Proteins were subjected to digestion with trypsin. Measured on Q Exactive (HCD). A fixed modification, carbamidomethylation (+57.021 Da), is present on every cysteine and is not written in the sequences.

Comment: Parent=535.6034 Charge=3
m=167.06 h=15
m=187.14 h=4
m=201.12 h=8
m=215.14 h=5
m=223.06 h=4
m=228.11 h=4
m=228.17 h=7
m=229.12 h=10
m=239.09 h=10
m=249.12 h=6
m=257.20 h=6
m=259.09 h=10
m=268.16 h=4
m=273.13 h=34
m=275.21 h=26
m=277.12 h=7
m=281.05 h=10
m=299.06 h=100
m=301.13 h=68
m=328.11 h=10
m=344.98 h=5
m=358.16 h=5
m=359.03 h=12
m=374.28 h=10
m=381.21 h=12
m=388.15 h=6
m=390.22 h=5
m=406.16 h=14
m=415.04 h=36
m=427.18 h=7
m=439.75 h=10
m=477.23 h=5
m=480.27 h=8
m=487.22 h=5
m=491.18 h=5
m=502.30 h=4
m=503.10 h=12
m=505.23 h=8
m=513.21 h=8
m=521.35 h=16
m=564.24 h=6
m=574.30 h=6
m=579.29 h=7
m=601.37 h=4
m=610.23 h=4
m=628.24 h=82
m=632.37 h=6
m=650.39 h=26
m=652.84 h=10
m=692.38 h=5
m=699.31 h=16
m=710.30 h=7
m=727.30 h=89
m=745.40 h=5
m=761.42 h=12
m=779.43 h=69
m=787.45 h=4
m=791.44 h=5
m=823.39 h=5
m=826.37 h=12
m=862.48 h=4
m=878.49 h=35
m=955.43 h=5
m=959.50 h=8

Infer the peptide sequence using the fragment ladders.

With m/z 535.6034 and charge 3+, the precursor has a neutral mass of 1603.788 Da.

y ions: C-terminus first, starting mass water plus a proton (19.018):
y2 275.21: +256.19 = tentatively K + K
y3 374.28: +99.07 = V
y4 521.35: +147.07 = F
y5 650.39: +129.04 = E
y6 779.43: +129.04 = E
y7 878.49: +99.06 = V
Interval from the last y ion to the full peptide (MH+): 726.31 = an open gap

The b series is read from the N-terminus and starts from a proton (1.007):
b2 301.13: +300.12 = a gap that could be H + Y, or N + W
b4 513.21: +212.08 = a gap that could be D + P
b5 628.24: +115.03 = D
b6 727.30: +99.06 = V
b7 826.37: +99.07 = V

What the steps support is (300.12 Da)(212.08 Da)DVVEEFV(256.19 Da); they leave the rest open.

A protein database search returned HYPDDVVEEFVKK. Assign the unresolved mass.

- HY: calculated 300.122, observed 300.12
- PD: calculated 212.080, observed 212.08
- KK: calculated 256.190, observed 256.19
The peptide's calculated mass is 1603.788 Da.

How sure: 0.99
Fragment assignments: 201.12 -> int. VE-CO | 228.17 -> int. VK | 229.12 -> int. VE | 249.12 -> int. EF-CO | 257.20 -> y2-H2O | 259.09 -> int. EE | 273.13 -> a2 | 275.21 -> y2 | 277.12 -> int. EF | 301.13 -> b2 | 328.11 -> int. PDD | 358.16 -> int. VEE | 374.28 -> y3 | 381.21 -> y6-H2O^2 | 388.15 -> int. EEF-H2O | 390.22 -> y6^2 | 406.16 -> int. EEF | 427.18 -> int. PDDV | 439.75 -> y7^2 | 491.18 -> int. YPDD | 505.23 -> int. VEEF | 513.21 -> b4 | 521.35 -> y4 | 610.23 -> b5-H2O | 628.24 -> b5 | 632.37 -> y5-H2O | 650.39 -> y5 | 652.84 -> y11^2 | 699.31 -> a6 | 727.30 -> b6 | 761.42 -> y6-H2O | 779.43 -> y6 | 826.37 -> b7 | 878.49 -> y7